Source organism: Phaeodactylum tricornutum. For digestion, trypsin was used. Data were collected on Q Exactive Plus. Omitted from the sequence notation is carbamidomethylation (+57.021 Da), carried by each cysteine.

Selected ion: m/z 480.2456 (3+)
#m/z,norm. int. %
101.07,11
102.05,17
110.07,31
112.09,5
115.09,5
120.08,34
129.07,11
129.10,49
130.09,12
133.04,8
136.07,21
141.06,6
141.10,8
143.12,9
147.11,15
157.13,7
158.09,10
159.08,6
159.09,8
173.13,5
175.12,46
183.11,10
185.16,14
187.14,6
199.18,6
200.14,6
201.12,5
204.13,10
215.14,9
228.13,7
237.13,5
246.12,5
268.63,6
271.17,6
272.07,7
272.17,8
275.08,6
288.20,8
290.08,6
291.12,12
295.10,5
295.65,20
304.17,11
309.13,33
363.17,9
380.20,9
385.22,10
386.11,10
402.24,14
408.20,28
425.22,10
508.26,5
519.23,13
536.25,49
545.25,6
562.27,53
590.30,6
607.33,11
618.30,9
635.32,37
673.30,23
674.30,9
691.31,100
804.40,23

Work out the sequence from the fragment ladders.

For precursor m/z 480.2456 and charge 3+: neutral mass 1437.715 Da.

Stepping through the y ions from the C-terminus, beginning from water plus a proton (19.018):
y1 175.12: +156.10 = R
y2 288.20: +113.08 = L/I
y3 402.24: +114.04 = N
y4 562.27: +160.03 = C(+57.02)
y5 691.31: +129.04 = E
y6 804.40: +113.09 = L/I
Beyond the last y ion, up to the whole peptide (MH+): 634.32 = a stretch of undetermined residues

b series, reading in from the N-terminus, initial value a proton (1.007):
b? 309.13: +308.12 = a stretch of undetermined residues
b? 408.20: +99.07 = V
b? 536.25: +128.05 = Q
b? 635.32: +99.07 = V

So far the sequence reads [gap 308.12]VQVLECNLR, with masses in place of the unread parts. Each L may be isoleucine.

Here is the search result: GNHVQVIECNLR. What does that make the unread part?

GNH weighs 308.123, for the gap of 308.12.
Its calculated mass is 1437.715 Da, and the precursor gives 1437.715.

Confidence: 99%
Fragment assignments: 175.12 y1+ +R | 288.20 y2+ +L | 402.24 y3+ +N | 562.27 y4+ +C | 691.31 y5+ +E | 804.40 y6+ +I | 309.13 b3+ +GNH | 408.20 b4+ +V | 536.25 b5+ +Q | 268.63 b5++ | 635.32 b6+ +V | 158.09 y1-NH3+ | 271.17 y2-NH3+ | 385.22 y3-NH3+ | 545.25 y4-NH3+ | 673.30 y5-H2O+ | 291.12 b3-H2O+ | 519.23 b5-NH3+ | 618.30 b6-NH3+ | 380.20 a4+ | 508.26 a5+ | 200.14 internal-VQ-CO | 228.13 internal-VQ | 237.13 internal-HV | 272.07 internal-EC-H2O | 275.08 internal-CN | 290.08 internal-EC | 101.07 immonium Q | 102.05 immonium E | 110.07 immonium H | 112.09 immonium R-NH3 | 133.04 immonium C(cam)